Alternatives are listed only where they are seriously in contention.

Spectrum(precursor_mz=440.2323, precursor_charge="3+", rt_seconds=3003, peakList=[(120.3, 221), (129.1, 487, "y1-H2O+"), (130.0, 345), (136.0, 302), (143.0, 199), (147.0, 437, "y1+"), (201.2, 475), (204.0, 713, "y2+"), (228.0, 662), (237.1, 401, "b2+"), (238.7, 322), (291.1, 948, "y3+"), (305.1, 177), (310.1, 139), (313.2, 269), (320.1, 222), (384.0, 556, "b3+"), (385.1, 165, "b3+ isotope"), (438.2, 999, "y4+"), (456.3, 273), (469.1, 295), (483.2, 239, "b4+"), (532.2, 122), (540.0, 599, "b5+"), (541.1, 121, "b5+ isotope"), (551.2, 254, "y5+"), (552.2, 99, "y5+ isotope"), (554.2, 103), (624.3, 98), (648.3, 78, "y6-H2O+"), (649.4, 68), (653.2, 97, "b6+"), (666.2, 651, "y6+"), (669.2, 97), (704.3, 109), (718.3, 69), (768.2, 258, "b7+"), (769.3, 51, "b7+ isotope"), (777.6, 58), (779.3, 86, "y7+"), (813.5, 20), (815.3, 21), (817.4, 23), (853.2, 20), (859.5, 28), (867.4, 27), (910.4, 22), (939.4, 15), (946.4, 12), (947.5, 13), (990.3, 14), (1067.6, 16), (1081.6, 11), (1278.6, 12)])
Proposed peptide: VHM[+15.9949]VGIDIFSGK, 0.99
PTMs: oxidation on M3; Explained intensity: 60%; Bonds covered: 10 of 11; From protein: Eukaryotic translation initiation factor 5A-1 (eif5a.L, Q7ZXG3); Location: 56-67; Organism: Xenopus laevis; Neutral mass: 1317.675 Da

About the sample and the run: The origin of the sample is Xenopus laevis. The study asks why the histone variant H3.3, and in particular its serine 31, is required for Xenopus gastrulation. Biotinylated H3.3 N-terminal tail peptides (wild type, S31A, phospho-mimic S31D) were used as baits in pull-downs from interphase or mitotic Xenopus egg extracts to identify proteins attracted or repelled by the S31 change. Recorded for this sample: material: egg extract; extract: biotinylated H3.3 N-terminal tail peptide pull-down, streptavidin beads. Protease for the digest: trypsin. Recorded with HCD fragmentation (instrument: Orbitrap Fusion). Fragment m/z values are accurate only to about 0.5.